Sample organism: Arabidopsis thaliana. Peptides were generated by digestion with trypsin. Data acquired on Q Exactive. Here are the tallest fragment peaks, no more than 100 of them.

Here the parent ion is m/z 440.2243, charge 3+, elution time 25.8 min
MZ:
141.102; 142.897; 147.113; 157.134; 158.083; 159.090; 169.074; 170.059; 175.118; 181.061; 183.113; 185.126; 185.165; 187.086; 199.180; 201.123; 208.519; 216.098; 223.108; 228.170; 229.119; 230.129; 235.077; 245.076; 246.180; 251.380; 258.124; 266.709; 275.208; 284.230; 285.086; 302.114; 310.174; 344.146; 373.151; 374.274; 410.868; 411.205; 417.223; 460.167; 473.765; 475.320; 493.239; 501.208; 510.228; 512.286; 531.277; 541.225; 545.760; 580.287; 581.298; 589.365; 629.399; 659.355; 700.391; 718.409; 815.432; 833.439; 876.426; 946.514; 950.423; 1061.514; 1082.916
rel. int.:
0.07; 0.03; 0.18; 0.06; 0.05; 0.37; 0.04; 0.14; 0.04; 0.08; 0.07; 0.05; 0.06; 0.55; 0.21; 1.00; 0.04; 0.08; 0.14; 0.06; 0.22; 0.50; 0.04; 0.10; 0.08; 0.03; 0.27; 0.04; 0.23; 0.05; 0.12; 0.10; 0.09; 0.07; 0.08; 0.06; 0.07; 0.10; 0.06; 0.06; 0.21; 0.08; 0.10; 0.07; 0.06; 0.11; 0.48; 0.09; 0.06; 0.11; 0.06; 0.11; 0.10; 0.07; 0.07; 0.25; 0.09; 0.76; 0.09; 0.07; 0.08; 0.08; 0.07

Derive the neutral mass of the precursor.
It is 1317.651 Da, since (m/z − 1.00728) × 3 gives that value.

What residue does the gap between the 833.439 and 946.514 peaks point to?
Gap of 113.075 observed, consistent with residue mass 113.084 for leucine or isoleucine (L/I).

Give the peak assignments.
147.113 [y1], 159.090 [Imm-W], 183.113 [internal-TV-H2O], 201.123 [internal-TV], 216.098 [internal-NT], 228.170 [internal-VK], 229.119 [internal-DL], 230.129 [a2], 245.076 [internal-DE], 258.124 [b2], 275.208 [y2], 302.114 [internal-WD], 344.146 [internal-DLD], 373.151 [b3], 374.274 [y3], 417.223 [y7++], 460.167 [internal-DENT], 473.765 [y8++], 475.320 [y4], 531.277 [y9++], 589.365 [y5], 700.391 [y6-H2O], 718.409 [y6], 815.432 [y7-H2O], 833.439 [y7], 946.514 [y8]

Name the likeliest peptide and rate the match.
{"AWDLDENTVKK": "almost certain"}